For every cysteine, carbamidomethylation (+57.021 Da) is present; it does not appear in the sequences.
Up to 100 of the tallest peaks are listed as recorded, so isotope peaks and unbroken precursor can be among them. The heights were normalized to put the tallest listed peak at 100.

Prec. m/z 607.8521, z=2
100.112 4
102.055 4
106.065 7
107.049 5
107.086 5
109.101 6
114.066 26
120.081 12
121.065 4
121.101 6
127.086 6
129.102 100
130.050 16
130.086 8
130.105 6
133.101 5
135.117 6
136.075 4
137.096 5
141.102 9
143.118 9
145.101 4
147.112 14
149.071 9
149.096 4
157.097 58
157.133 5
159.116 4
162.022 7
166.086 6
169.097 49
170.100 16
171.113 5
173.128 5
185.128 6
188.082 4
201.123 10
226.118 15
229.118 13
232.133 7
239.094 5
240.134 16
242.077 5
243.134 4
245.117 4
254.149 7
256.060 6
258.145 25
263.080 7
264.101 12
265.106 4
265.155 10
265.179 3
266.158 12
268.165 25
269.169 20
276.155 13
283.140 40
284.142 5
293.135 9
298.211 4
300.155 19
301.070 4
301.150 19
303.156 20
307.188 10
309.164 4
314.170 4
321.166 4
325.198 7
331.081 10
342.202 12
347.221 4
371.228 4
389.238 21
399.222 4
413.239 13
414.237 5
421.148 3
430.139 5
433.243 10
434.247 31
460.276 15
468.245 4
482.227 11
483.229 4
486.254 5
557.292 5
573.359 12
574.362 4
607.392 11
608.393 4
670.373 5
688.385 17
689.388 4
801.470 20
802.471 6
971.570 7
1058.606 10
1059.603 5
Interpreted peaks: y1 (147.112), y2 (276.155), y3 (389.238), y4 (460.276), y5 (573.359), y6 (688.385), y7 (801.470), y9 (971.570), y10 (1058.606), b1 (157.097), b3 (301.150), b4 (414.237), y1-NH3 (130.086), y2-H2O (258.145), y3-H2O (371.228), y6-H2O (670.373), b2-H2O (226.118), b3-H2O (283.140), a1 (129.102), LAL internal (298.211), DLA internal (300.155), ALE internal (314.170), LLD internal (342.202), GLLD internal (399.222), LDLA internal (413.239), imm E (102.055), a1+i (130.105), b3-H2O+i (284.142), y5+i (574.362), y6+i (689.388), y7+i (802.471), y10+i (1059.603)
Rank 1: [+43.0058]-LSGLLDLALEK
Confidence: very likely
Also possible: none in contention
PTMs: carbamylation on the N-terminus; Molecular formula: C54H95N13O18; Mass error: -1.8 ppm; Explained intensity: 45%; Bonds covered: 10 of 10; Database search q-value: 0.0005; Measured neutral mass: 1213.690 Da; Residues whose order the peaks leave open: none

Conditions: Organism of origin: Rattus norvegicus. The sample: method: nanoLC-MS/MS, data-dependent acquisition, label-free. Enzymatic digestion was performed using trypsin.